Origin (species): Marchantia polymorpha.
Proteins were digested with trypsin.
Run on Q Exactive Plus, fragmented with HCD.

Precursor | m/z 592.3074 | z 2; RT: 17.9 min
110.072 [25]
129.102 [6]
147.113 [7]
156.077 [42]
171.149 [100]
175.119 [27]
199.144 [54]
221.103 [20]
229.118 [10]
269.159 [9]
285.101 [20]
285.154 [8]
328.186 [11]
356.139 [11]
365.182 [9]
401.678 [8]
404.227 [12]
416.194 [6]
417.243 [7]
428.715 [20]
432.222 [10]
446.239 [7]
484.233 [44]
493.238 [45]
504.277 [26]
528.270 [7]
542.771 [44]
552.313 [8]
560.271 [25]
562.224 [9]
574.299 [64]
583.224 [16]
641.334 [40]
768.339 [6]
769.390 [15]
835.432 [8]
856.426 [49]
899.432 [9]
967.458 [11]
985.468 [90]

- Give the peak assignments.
  175.119 y1; 417.243 y3; 504.277 y4; 641.334 y5; 769.390 y6; 856.426 y7; 428.715 y7 2+; 985.468 y8; 493.238 y8 2+; 542.771 y9 2+; 199.144 b2; 328.186 b3; 967.458 y8-H2O; 484.233 y8-H2O 2+; 171.149 a2; 229.118 int. VE; 110.072 imm. H

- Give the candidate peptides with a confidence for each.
  VVESQHSLER, secure, 99%

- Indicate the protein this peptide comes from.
  Nucleoporin NSP1-like C-terminal domain-containing protein (AXG93_1052s1190, A0A176VWN8), residues 610 to 619.